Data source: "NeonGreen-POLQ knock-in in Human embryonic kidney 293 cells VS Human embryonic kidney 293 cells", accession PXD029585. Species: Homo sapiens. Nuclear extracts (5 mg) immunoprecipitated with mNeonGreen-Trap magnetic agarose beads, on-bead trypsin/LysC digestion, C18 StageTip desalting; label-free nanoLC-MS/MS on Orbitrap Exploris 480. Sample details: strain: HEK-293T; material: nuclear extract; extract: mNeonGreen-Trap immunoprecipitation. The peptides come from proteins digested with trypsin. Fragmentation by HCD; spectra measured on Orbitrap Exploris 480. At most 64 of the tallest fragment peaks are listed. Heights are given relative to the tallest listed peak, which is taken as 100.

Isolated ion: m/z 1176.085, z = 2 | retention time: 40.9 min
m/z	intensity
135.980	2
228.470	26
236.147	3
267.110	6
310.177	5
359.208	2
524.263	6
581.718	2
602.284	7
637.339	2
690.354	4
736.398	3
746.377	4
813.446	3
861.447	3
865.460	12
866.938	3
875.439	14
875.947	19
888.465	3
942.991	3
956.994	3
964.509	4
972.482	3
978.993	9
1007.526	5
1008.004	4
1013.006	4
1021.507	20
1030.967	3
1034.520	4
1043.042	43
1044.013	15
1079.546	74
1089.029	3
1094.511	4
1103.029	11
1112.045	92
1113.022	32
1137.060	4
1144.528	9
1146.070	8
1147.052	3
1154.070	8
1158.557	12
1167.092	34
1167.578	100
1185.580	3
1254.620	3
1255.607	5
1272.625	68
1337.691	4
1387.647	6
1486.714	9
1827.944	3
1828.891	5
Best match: HETRLVEVDSGRQIEYEYK
Match confidence: 99%
Could also be: none close
Modifications: none; Formula: C102H159N29O35; Bond coverage: 13 of 18; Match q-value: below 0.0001; Observed mass: 2350.155 Da
Identified fragments:
310.18  y(2) +YK
602.28  y(4) +YE
972.48  y(7) +QIE
1185.58  y(9) +GR
1272.63  y(10) +S
1387.65  y(11) +D
1486.71  y(12) +V
1827.94  y(15) +LVE
1043.04  y(17)++ +TR
267.11  b(2) +HE
524.26  b(4) +TR
637.34  b(5) +L
736.40  b(6) +V
865.46  b(7) +E
964.51  b(8) +V
1079.55  b(9) +D
690.35  b(12)++ +SGR
875.44  b(15)++ +QIE
956.99  b(16)++ +Y
1021.51  b(17)++ +E
1103.03  b(18)++ +Y
1254.62  y(10)-H2O
1255.61  y(10)-NH3
1034.52  y(17)-NH3++
866.94  b(15)-NH3++
1013.01  b(17)-NH3++
1094.51  b(18)-NH3++
1167.09  precursor-H2O++
1167.58  precursor-NH3++
875.95  b(15)++ 13C